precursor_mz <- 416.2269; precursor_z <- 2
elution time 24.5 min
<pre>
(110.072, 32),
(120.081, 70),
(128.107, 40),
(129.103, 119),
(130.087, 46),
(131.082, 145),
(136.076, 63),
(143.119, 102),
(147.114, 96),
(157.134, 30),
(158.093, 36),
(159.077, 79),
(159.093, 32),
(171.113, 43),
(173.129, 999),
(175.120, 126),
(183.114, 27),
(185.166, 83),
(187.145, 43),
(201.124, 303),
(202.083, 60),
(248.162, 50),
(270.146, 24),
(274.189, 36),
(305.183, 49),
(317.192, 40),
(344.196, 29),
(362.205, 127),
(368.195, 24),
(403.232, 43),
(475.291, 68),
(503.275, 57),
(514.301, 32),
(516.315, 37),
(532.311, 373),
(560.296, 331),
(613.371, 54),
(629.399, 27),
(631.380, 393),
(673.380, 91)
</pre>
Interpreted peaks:
ion	m/z
y1	175.12
y3	317.19
y4	503.28
y5	560.30
y6	673.38
b2	159.08
y1-NH3	158.09
a2	131.08
imm. W	159.09
Best candidate: SAIGWAAR (confidence 99%)
Molecular formula: C37H58N12O10 | Calculated monoisotopic mass: 830.4399 Da | Error: -0.8 ppm | Matched intensity: 21% | Cleavages seen: 5 of 7 | Order taken from the database: S1-A2

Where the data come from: enzyme=trypsin. Note that fragmentation was by HCD.